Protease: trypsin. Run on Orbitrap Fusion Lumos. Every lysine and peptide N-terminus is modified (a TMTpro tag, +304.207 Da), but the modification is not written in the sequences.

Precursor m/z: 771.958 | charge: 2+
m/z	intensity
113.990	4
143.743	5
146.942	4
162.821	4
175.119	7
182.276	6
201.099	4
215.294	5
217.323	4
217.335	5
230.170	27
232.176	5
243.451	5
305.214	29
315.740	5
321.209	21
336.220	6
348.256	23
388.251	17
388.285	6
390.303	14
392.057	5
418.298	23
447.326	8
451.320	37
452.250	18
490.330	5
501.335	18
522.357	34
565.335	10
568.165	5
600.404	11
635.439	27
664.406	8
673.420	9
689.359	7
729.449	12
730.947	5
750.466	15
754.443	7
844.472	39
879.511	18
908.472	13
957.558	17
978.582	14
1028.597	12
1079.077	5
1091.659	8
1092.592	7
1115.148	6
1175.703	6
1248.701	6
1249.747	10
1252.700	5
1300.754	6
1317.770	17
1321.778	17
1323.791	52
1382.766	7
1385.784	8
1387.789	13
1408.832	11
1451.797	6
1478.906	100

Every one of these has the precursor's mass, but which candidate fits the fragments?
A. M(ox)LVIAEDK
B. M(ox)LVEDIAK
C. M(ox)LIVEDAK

Best fit: B
Counting the matched b and y ions gives 8 for A, 12 for B and 7 for C.

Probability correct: 99%
Fragment assignments: 844.472 (b5-CH4SO), 451.320 (y1), 522.357 (y2), 305.214 (whole tag), 635.439 (y3), 501.335 (b2-CH4SO), 452.250 (b1), 879.511 (y5), 957.558 (b6-CH4SO), 750.466 (y4), 978.582 (y6), 908.472 (b5), 1028.597 (b7-CH4SO), 729.449 (b4-CH4SO), 600.404 (b3-CH4SO), 565.335 (b2), 1091.659 (y7), 664.406 (b3), 1092.592 (b7)